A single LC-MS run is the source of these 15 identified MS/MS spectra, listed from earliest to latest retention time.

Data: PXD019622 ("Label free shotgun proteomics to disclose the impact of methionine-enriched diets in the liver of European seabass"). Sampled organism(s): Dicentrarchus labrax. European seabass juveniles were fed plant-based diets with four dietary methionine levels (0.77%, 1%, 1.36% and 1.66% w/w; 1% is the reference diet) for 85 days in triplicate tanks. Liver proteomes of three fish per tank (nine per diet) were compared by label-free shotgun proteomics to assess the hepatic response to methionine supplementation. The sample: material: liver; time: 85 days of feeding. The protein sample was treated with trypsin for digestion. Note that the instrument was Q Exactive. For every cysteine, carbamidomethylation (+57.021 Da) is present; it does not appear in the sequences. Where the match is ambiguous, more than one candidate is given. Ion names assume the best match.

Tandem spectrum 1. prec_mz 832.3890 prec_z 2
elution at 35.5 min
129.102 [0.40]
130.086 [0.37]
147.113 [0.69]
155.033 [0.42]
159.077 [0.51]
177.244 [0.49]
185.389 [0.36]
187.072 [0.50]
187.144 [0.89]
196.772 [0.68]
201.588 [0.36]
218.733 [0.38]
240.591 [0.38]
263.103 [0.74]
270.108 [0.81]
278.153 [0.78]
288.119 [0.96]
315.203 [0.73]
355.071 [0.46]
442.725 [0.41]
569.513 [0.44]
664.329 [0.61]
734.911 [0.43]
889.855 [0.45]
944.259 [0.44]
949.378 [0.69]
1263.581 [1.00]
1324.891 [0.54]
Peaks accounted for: 147.113 y(1), 315.203 y(3), 664.329 y(6), 1263.581 y(12), 187.072 b(2), 288.119 b(3), 129.102 y(1)-H2O, 130.086 y(1)-NH3, 270.108 b(3)-H2O, 159.077 a(2)
Plausible peptides:
#1 GETISGGNFHGEYPAK (probable)
Explained intensity: 41%

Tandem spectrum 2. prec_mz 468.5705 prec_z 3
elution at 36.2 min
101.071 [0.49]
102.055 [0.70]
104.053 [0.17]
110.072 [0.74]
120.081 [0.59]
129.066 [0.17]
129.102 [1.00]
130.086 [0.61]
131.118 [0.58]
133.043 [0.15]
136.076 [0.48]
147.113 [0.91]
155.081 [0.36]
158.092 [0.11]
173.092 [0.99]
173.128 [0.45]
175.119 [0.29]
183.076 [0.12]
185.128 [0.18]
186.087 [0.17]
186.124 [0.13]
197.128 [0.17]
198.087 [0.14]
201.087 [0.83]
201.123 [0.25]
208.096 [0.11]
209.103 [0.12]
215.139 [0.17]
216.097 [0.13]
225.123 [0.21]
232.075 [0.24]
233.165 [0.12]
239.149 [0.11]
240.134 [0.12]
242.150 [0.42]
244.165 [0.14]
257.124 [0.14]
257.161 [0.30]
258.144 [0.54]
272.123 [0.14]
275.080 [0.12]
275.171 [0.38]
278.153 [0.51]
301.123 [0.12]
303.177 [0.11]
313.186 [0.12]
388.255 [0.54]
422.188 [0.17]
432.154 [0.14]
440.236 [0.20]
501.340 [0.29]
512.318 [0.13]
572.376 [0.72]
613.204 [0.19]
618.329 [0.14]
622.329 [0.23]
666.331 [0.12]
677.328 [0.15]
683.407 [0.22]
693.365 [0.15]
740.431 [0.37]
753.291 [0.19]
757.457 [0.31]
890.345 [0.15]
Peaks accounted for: 147.113 y(1), 275.171 y(2), 388.255 y(3), 501.340 y(4), 572.376 y(5), 757.457 y(7), 201.087 b(2), 272.123 b(3), 432.154 b(4), 129.102 y(1)-H2O, 130.086 y(1)-NH3, 257.161 y(2)-H2O, 258.144 y(2)-NH3, 683.407 y(6)-NH3, 740.431 y(7)-NH3, 183.076 b(2)-H2O, 173.092 a(2), 257.124 int. GQA, 313.186 int. QAL, 101.071 Q immonium, 102.055 E immonium, 133.043 C(cam) immonium
Plausible peptides:
#1 AEACNTGQALLQK (confident)
Explained intensity: 51%

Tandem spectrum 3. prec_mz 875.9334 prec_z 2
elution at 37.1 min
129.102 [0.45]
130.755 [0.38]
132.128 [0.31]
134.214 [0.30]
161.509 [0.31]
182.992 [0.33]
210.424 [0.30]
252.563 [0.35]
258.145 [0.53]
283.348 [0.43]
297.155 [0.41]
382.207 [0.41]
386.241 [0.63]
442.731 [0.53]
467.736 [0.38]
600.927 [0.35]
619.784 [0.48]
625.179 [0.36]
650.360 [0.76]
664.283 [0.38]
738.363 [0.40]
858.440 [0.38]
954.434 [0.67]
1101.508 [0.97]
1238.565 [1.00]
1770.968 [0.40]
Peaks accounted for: 738.363 y(7), 954.434 y(9), 1101.508 y(10), 1238.565 y(11), 619.784 y(11)^2, 650.360 b(7), 442.731 b(9)^2, 129.102 y(1)-H2O, 258.145 y(2)-NH3, 297.155 b(4)-H2O
Plausible peptides:
#1 LGGSVVHFSESTSSTQK (probable)
Explained intensity: 51%

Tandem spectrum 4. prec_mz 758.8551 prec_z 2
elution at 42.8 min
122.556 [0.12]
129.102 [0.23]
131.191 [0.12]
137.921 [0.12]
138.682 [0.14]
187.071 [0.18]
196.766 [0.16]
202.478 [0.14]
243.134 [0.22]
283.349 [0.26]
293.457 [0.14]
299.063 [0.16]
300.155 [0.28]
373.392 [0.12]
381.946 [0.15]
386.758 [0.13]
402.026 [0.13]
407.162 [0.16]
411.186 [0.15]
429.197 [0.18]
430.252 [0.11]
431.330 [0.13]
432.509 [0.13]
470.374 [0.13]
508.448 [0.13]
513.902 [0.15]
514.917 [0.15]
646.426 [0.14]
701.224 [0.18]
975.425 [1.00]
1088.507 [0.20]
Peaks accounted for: 975.425 y(8), 1088.507 y(9), 187.071 b(2), 300.155 b(3), 429.197 b(4), 129.102 y(1)-H2O, 411.186 b(4)-H2O, 701.224 int. PEDDDE
Plausible peptides:
#1 EGLELPEDDDEKK (probable)
Explained intensity: 42%

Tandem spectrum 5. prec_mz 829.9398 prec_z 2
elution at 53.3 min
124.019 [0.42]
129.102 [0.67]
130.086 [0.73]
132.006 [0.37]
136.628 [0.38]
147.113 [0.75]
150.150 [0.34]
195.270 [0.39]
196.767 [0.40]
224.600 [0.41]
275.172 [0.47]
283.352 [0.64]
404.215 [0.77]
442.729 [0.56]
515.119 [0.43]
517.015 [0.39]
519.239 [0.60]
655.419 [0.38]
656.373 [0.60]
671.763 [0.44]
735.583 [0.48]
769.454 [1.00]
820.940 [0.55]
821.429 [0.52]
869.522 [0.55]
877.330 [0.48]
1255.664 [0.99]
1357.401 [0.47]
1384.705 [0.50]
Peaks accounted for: 147.113 y(1), 275.172 y(3), 404.215 y(4), 519.239 y(5), 656.373 b(6), 769.454 b(7), 1255.664 b(12), 1384.705 b(13), 129.102 y(1)-H2O, 130.086 y(1)-NH3, 820.940 precursor-H2O^2, 821.429 precursor-NH3^2
Plausible peptides:
#1 ARVESLIQSGVDEGAK (probable)
Explained intensity: 52%

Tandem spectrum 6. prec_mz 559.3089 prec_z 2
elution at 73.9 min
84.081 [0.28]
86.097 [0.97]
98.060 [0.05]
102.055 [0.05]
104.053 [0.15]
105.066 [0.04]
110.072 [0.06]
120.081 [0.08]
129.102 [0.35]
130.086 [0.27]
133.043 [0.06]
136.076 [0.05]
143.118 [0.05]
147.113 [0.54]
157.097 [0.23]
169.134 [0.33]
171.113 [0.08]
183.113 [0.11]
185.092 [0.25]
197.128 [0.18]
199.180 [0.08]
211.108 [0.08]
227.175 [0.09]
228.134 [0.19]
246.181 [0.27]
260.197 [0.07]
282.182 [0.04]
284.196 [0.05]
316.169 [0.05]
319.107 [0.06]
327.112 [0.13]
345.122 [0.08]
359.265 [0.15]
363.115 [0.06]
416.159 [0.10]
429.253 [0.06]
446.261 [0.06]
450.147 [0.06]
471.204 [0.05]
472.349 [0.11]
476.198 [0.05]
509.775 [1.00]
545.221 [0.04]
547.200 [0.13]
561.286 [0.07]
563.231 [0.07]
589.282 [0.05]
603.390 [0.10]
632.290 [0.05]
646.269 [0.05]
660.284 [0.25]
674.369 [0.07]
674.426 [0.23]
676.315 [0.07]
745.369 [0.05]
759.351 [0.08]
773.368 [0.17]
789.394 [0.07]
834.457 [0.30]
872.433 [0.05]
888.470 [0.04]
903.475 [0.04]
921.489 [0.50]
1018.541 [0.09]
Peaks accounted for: 147.113 y(1), 246.181 y(2), 359.265 y(3), 472.349 y(4), 603.390 y(5), 674.426 y(6), 834.457 y(7), 921.489 y(8), 1018.541 y(9), 509.775 y(9)^2, 197.128 b(2), 646.269 b(6), 759.351 b(7), 872.433 b(8), 129.102 y(1)-H2O, 130.086 y(1)-NH3, 903.475 y(8)-H2O, 169.134 a(2), 157.097 int. PS-CO, 185.092 int. PS, 199.180 int. LL-CO, 227.175 int. LL, 316.169 int. AML, 319.107 int. SCA, 327.112 int. PSC-H2O, 345.122 int. PSC, 363.115 int. CAM, 416.159 int. PSCA, 429.253 int. AMLL, 450.147 int. SCAM, 476.198 int. CAML, 547.200 int. PSCAM, 660.284 int. PSCAML, 84.081 K-NH3 immonium, 86.097 L/I immonium, 104.053 M immonium, 133.043 C(cam) immonium
Plausible peptides:
#1 VPSCAMLLVK (confident)
Explained intensity: 81%

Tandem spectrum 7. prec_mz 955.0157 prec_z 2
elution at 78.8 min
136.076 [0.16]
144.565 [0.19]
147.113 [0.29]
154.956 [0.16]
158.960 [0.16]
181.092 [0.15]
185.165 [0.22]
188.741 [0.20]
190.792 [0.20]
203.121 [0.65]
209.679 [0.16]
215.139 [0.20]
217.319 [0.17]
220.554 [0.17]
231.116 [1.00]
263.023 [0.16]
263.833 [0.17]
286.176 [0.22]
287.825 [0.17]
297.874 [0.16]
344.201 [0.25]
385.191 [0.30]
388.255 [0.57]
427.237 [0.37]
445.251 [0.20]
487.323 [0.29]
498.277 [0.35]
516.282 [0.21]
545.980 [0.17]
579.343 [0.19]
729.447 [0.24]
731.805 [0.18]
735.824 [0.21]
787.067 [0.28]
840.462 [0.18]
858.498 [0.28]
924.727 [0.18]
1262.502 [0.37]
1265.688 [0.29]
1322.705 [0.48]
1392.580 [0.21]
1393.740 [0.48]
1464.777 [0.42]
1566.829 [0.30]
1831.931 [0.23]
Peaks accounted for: 147.113 y(1), 388.255 y(4), 487.323 y(5), 729.447 y(7), 858.498 y(8), 498.277 y(9)^2, 1265.688 y(12), 1322.705 y(13), 1393.740 y(14), 1464.777 y(15), 231.116 b(2), 344.201 b(3), 445.251 b(4), 516.282 b(5), 427.237 b(4)-H2O, 203.121 a(2), 215.139 int. LT, 286.176 int. LTA
Plausible peptides:
#1 MVLTAAGGVNHEELVGLAK (confident)
Explained intensity: 56%

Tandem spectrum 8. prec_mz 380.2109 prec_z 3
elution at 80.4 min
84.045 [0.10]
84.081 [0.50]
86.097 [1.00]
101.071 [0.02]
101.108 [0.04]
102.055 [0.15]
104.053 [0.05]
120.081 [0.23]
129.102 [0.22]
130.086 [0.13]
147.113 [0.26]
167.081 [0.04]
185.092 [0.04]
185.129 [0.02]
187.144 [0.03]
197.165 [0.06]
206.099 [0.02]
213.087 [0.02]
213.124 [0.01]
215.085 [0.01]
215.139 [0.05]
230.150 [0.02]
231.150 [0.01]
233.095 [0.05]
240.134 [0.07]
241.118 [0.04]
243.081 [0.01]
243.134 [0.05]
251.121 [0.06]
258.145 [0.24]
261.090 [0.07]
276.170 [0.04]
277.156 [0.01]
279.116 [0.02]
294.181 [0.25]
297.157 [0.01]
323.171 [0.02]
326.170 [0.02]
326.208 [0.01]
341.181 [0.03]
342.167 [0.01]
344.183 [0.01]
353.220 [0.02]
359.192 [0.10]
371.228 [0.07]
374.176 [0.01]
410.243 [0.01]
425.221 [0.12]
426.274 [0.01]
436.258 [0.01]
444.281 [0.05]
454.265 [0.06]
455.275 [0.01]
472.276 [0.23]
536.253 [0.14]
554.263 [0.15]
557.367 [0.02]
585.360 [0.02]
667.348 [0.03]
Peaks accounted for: 147.113 y(1), 294.181 y(2), 425.221 y(3), 554.263 y(4), 667.348 y(5), 258.145 b(2), 359.192 b(3), 472.276 b(4), 585.360 b(5), 129.102 y(1)-H2O, 130.086 y(1)-NH3, 276.170 y(2)-H2O, 277.156 y(2)-NH3, 536.253 y(4)-H2O, 240.134 b(2)-H2O, 241.118 b(2)-NH3, 341.181 b(3)-H2O, 342.167 b(3)-NH3, 454.265 b(4)-H2O, 101.108 a(1), 230.150 a(2), 444.281 a(4), 557.367 a(5), 187.144 int. TL-CO, 215.139 int. TL, 233.095 int. EM-CO, 243.081 int. EM-H2O, 243.134 int. LE, 251.121 int. MF-CO, 261.090 int. EM, 279.116 int. MF, 326.170 int. ETL-H2O, 344.183 int. ETL, 374.176 int. LEM, 84.045 E-H2O immonium, 84.081 K-NH3 immonium, 86.097 L/I immonium, 102.055 E immonium, 104.053 M immonium, 120.081 F immonium
Plausible peptides:
#1 KETLLEMFK (confident)
Explained intensity: 92%

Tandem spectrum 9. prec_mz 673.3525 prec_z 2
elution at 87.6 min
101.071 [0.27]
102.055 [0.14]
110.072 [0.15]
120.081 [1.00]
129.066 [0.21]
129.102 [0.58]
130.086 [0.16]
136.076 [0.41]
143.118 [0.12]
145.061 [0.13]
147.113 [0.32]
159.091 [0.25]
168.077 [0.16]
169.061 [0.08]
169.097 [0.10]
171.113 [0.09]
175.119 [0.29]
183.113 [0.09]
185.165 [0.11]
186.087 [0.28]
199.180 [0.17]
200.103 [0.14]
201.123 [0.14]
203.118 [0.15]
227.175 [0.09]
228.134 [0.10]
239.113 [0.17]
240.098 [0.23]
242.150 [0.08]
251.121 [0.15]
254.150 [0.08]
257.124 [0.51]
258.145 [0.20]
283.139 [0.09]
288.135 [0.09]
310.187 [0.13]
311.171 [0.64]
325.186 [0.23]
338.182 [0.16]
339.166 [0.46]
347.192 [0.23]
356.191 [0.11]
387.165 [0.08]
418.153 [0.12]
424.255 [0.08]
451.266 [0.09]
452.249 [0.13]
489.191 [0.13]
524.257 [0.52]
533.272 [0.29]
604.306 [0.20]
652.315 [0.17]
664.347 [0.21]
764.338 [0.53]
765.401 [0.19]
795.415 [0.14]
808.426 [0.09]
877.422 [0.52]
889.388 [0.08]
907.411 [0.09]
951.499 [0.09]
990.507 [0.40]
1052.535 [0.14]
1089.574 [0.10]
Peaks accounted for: 147.113 y(1), 347.192 y(3), 533.272 y(4), 604.306 y(5), 764.338 y(6), 877.422 y(7), 990.507 y(8), 1089.574 y(9), 186.087 b(2), 257.124 b(3), 356.191 b(4), 129.102 y(1)-H2O, 130.086 y(1)-NH3, 258.145 y(2)-H2O, 168.077 b(2)-H2O, 169.061 b(2)-NH3, 239.113 b(3)-H2O, 240.098 b(3)-NH3, 338.182 b(4)-H2O, 339.166 b(4)-NH3, 451.266 b(5)-H2O, 452.249 b(5)-NH3, 795.415 b(8)-H2O, 1052.535 b(10)-H2O, 101.071 a(1), 664.347 precursor-H2O^2, 129.066 int. GA, 143.118 int. AV-CO, 171.113 int. AV, 199.180 int. LI-CO, 227.175 int. LI, 228.134 int. GAV, 387.165 int. WAE, 418.153 int. CAW, 489.191 int. CAWA, 102.055 E immonium, 159.091 W immonium
Plausible peptides:
#1 QGAVLICAWAEK (confident)
Explained intensity: 60%

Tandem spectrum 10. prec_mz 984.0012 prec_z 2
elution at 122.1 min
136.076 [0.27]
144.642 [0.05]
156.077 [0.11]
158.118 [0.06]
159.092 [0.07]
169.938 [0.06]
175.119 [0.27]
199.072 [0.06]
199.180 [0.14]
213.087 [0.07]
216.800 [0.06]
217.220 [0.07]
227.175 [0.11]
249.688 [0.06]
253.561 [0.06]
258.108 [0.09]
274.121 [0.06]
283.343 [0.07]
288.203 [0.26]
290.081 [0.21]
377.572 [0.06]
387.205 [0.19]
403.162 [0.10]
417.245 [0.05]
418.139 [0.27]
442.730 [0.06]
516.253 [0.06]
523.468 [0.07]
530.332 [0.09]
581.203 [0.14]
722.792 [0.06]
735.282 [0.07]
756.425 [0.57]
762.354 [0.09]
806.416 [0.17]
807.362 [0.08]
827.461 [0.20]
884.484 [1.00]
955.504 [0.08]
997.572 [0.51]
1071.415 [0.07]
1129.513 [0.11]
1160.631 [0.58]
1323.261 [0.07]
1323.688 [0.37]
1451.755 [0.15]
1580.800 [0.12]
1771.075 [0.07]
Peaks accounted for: 175.119 y(1), 288.203 y(2), 417.245 y(3), 530.332 y(4), 756.425 y(6), 827.461 y(7), 884.484 y(8), 997.572 y(9), 1160.631 y(10), 1323.688 y(11), 1451.755 y(12), 1580.800 y(13), 227.175 b(2), 387.205 b(3), 516.253 b(4), 807.362 b(6), 199.180 a(2), 258.108 int. EQ, 274.121 int. LC, 290.081 int. CE, 403.162 int. LCE, 418.139 int. CEQ, 581.203 int. CEQY, 136.076 Y immonium
Plausible peptides:
#1 LLCEQYYLGAPELELR (confident)
Explained intensity: 77%

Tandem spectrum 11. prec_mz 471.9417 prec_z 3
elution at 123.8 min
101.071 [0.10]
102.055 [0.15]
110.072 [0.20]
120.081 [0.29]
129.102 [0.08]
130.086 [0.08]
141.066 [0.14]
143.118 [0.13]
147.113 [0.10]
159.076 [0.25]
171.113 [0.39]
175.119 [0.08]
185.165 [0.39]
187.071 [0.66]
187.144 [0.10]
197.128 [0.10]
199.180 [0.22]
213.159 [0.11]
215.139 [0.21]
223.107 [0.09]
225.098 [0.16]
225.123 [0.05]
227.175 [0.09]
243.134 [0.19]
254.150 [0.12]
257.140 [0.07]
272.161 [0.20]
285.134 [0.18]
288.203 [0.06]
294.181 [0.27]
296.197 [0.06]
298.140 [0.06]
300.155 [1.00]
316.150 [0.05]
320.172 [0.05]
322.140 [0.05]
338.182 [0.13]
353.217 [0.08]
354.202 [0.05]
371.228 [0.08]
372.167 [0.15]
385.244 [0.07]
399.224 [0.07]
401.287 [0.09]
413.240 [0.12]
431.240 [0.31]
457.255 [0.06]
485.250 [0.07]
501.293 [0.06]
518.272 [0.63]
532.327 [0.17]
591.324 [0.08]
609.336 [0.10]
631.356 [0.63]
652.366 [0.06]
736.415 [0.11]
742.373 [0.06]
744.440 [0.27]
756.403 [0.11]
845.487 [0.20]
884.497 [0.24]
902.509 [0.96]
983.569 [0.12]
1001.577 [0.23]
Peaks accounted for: 147.113 y(1), 294.181 y(2), 431.240 y(3), 518.272 y(4), 631.356 y(5), 744.440 y(6), 845.487 y(7), 902.509 y(8), 1001.577 y(9), 501.293 y(9)^2, 171.113 b(2), 300.155 b(3), 413.240 b(4), 983.569 b(10), 129.102 y(1)-H2O, 130.086 y(1)-NH3, 884.497 y(8)-H2O, 652.366 b(7)-H2O, 143.118 a(2), 272.161 a(3), 385.244 a(4), 141.066 int. GT-H2O, 159.076 int. GT, 185.165 int. LV-CO, 187.071 int. GE, 187.144 int. TL-CO, 197.128 int. TL-H2O, 199.180 int. LL-CO, 213.159 int. LV, 215.139 int. TL, 225.098 int. SH, 225.123 int. EL-H2O, 227.175 int. LL, 243.134 int. EL, 257.140 int. HF-CO, 285.134 int. HF, 320.172 int. LSH-H2O, 338.182 int. LSH, 371.228 int. LVGT, 372.167 int. SHF, 399.224 int. GELV, 485.250 int. LSHF, 102.055 E immonium, 110.072 H immonium, 120.081 F immonium
Plausible peptides:
#1 IGELVGTLLSHFK (confident)
Explained intensity: 87%

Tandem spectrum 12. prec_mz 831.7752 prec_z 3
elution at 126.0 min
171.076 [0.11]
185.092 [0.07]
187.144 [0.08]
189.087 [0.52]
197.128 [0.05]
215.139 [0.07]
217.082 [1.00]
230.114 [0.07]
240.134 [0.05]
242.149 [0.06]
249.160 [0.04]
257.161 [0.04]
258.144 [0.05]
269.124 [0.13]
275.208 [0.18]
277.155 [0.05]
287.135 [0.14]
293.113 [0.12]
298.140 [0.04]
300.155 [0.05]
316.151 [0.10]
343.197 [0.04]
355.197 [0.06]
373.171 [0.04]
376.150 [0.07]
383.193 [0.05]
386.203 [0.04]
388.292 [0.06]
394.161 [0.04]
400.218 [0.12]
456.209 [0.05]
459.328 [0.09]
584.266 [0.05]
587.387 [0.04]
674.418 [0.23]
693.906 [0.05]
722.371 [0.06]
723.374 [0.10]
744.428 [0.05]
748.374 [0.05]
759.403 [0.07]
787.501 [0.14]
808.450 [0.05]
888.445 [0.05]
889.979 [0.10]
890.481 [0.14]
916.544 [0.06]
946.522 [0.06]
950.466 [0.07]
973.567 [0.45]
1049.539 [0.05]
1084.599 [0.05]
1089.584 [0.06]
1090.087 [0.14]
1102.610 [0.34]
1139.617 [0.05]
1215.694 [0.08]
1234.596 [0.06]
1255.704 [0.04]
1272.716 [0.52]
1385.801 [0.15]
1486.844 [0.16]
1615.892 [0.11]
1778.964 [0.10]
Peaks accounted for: 275.208 y(2), 388.292 y(3), 459.328 y(4), 587.387 y(5), 674.418 y(6), 787.501 y(7), 916.544 y(8), 973.567 y(9), 1102.610 y(10), 1215.694 y(11), 1272.716 y(12), 1385.801 y(13), 1486.844 y(14), 1615.892 y(15), 808.450 y(15)^2, 1778.964 y(16), 889.979 y(16)^2, 946.522 y(17)^2, 1089.584 y(20)^2, 217.082 b(2), 316.151 b(3), 373.171 b(4), 1084.599 y(10)-H2O, 298.140 b(3)-H2O, 456.209 b(5)-H2O, 584.266 b(6)-H2O, 189.087 a(2), 187.144 int. TL-CO, 197.128 int. TL-H2O, 215.139 int. TL, 230.114 int. TQ, 240.134 int. VGT-H2O, 242.149 int. QL, 249.160 int. LY-CO, 258.144 int. VGT, 269.124 int. GTQ-H2O, 277.155 int. LY, 287.135 int. GTQ, 293.113 int. YE, 300.155 int. GLE, 343.197 int. TQL, 376.150 int. YET-H2O, 386.203 int. VGTQ, 394.161 int. YET, 400.218 int. GTQL, 890.481 y(16)^2+i, 1090.087 y(20)^2+i
Plausible peptides:
#1 SEVGTQLYETLGLEGEISQAIKK (confident)
Explained intensity: 86%

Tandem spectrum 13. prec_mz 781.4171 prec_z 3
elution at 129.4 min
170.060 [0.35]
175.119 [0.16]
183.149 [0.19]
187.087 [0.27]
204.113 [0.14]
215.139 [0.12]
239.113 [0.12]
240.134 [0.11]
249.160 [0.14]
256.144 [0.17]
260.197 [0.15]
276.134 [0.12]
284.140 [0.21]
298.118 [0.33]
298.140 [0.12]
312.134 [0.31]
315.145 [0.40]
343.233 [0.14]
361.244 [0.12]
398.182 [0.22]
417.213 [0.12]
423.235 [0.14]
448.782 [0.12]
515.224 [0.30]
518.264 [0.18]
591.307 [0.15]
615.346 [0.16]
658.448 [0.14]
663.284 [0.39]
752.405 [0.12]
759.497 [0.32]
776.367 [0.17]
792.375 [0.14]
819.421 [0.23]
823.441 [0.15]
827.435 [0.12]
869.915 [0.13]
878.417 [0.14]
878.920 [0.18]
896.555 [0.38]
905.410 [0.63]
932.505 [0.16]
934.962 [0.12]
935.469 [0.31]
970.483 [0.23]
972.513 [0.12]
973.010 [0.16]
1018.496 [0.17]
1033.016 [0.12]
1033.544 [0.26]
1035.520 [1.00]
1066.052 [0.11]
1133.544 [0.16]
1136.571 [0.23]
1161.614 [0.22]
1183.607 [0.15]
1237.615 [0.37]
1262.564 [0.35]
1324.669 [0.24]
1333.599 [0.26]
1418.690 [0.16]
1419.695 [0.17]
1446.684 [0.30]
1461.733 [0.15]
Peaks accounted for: 260.197 y(2), 361.244 y(3), 658.448 y(6), 759.497 y(7), 896.555 y(8), 448.782 y(8)^2, 663.284 b(5), 776.367 b(6), 905.410 b(7), 1018.496 b(8), 1262.564 b(10), 1333.599 b(11), 1446.684 b(12), 792.375 b(13)^2, 878.417 b(15)^2, 934.962 b(16)^2, 343.233 y(3)-H2O, 1033.016 b(18)-H2O^2, 1418.690 a(12), 423.235 int. AIHT, 878.920 b(15)^2+i, 1419.695 a(12)+i
Plausible peptides:
#1 RYNNDLELEDAIHTAILTLK (confident)
Explained intensity: 35%

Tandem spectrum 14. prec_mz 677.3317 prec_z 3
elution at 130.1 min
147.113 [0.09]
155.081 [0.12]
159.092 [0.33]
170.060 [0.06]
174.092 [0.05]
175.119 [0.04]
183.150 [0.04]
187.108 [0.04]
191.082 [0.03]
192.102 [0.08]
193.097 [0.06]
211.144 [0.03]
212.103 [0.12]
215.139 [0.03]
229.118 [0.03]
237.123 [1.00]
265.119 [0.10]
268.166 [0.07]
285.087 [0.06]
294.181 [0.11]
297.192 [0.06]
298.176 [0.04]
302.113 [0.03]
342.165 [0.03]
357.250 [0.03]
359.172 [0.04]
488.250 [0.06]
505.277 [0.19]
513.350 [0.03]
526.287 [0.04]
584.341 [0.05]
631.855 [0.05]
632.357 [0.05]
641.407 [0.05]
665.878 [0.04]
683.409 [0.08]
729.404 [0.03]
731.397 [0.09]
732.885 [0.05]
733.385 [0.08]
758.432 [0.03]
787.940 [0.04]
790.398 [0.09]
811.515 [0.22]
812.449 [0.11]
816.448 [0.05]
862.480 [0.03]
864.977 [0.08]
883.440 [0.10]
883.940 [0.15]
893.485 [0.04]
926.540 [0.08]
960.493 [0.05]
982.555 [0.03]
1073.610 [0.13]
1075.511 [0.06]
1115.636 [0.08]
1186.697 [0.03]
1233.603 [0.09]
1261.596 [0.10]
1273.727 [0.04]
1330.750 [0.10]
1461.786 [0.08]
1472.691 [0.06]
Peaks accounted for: 147.113 y(1), 294.181 y(2), 505.277 y(4), 862.480 y(7), 1115.636 y(9), 631.855 y(10)^2, 732.885 y(12)^2, 790.398 y(13)^2, 883.440 y(14)^2, 265.119 b(2), 488.250 y(4)-NH3, 237.123 a(2), 183.150 int. LP-CO, 211.144 int. LP, 212.103 int. PN, 302.113 int. WD, 359.172 int. PNF, 159.092 W immonium, 632.357 y(10)^2+i, 733.385 y(12)^2+i, 883.940 y(14)^2+i
Plausible peptides:
#1 TYWDSDFPRPFLPNFK (confident)
Explained intensity: 52%

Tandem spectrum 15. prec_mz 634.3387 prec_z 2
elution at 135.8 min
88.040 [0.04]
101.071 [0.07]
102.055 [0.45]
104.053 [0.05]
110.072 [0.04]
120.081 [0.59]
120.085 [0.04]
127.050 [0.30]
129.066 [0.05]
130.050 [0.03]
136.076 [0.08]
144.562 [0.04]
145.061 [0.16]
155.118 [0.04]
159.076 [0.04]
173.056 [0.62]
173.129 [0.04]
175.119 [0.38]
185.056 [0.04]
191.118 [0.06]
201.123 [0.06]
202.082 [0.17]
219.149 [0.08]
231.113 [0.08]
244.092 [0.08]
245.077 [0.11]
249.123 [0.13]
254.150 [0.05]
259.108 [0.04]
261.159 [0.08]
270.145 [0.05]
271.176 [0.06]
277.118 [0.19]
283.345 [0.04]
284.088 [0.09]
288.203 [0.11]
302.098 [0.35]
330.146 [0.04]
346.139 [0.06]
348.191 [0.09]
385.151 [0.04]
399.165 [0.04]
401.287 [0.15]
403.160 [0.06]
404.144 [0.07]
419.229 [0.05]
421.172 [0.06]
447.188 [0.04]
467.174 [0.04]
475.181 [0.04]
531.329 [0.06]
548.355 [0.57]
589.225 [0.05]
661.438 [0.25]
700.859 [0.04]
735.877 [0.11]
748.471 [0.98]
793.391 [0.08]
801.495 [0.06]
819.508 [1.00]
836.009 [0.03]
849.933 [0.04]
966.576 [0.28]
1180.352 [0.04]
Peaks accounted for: 175.119 y(1), 288.203 y(2), 401.287 y(3), 548.355 y(4), 661.438 y(5), 748.471 y(6), 819.508 y(7), 966.576 y(8), 173.056 b(2), 302.098 b(3), 271.176 y(2)-NH3, 531.329 y(4)-NH3, 801.495 y(7)-H2O, 284.088 b(3)-H2O, 589.225 b(6)-H2O, 145.061 a(2), 159.076 int. AS, 173.129 int. SI-CO, 201.123 int. SI, 245.077 int. DE, 249.123 int. EF-CO, 259.108 int. EF-H2O, 261.159 int. IF, 277.118 int. EF, 348.191 int. SIF, 419.229 int. FASI, 88.040 D immonium, 102.055 E immonium, 120.081 F immonium
Plausible peptides:
#1 GDEFASIFLIR (confident)
Explained intensity: 76%